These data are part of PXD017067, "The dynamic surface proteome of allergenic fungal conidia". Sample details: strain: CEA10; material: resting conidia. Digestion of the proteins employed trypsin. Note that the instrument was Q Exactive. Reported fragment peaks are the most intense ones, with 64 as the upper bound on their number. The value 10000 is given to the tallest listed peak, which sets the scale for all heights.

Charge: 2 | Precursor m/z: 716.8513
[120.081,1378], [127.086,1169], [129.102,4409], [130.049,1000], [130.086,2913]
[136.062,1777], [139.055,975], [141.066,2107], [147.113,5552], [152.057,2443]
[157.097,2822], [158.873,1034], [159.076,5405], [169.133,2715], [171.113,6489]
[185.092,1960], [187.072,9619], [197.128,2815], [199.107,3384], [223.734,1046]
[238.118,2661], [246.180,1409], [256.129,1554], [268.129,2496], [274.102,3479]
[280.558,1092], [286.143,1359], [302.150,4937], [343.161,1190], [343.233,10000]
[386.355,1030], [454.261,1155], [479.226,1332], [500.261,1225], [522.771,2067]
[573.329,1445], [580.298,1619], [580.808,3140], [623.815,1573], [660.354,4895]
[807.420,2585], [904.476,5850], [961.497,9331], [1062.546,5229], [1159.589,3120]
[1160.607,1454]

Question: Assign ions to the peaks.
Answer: {"147.113": "y1 +K", "246.180": "y2 +V", "343.233": "y3 +P", "573.329": "y5 +TE", "660.354": "y6 +S", "807.420": "y7 +F", "904.476": "y8 +P", "961.497": "y9 +G", "1062.546": "y10 +T", "1159.589": "y11 +P", "580.298": "y11^2+", "623.815": "y12^2+ +S", "187.072": "b2 +GE", "274.102": "b3 +S", "129.102": "y1-H2O", "130.086": "y1-NH3", "454.261": "y4-H2O", "522.771": "y10-H2O^2+", "159.076": "a2", "157.097": "int SP-CO", "169.133": "int PV-CO", "171.113": "int PT-CO", "185.092": "int SP", "197.128": "int PV", "199.107": "int PT", "238.118": "int PTG-H2O", "256.129": "int PTG", "302.150": "int GPF", "343.161": "int SPTG", "120.081": "immonium F"}

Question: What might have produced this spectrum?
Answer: GESPTGPFSTEPVK (very high)

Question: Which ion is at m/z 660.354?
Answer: The ion observed at m/z 660.354 is y6. It represents the last 6 residues (STEPVK), charge 1+.

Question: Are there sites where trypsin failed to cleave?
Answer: No missed sites.

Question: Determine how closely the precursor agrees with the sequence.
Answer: From the calculated m/z, 716.8514, an error of -0.1 ppm follows.

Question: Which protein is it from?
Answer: Xylosidase/arabinosidase, putative (AFUB_021510, B0XV35, Aspergillus fumigatus), residues 280 to 293.